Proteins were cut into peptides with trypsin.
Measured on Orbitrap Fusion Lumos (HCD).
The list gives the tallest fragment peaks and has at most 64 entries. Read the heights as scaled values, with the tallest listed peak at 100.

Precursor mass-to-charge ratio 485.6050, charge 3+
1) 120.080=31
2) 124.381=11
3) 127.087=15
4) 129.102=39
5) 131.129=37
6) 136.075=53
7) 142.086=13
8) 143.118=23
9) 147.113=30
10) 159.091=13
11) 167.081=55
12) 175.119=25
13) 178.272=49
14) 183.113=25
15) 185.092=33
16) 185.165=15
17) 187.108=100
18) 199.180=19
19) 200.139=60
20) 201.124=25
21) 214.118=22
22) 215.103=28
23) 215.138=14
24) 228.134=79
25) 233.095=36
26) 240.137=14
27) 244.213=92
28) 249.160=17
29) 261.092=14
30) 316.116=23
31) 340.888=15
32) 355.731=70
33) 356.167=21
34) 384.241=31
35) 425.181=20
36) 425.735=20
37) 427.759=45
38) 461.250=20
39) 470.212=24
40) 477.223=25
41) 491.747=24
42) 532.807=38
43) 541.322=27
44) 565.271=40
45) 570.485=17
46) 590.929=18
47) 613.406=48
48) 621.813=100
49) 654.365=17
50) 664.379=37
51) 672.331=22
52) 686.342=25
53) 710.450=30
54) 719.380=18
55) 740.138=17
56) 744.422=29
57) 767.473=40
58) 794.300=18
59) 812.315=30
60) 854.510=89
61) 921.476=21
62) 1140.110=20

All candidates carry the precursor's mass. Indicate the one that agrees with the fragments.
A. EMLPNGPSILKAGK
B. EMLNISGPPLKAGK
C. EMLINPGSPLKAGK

It's B: EMLNISGPPLKAGK.

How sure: 99%
Matched peaks:
- y1-H2O, 129.102
- y1, 147.113
- y2-NH3, 187.108
- a2, 233.095
- b2, 261.092
- y7²⁺, 355.731
- b3-H2O, 356.167
- y8²⁺, 384.241
- y9²⁺, 427.759
- b4-H2O, 470.212
- y11-NH3²⁺, 532.807
- y11²⁺, 541.322
- y6, 613.406
- y7, 710.450
- y8, 767.473
- y9, 854.510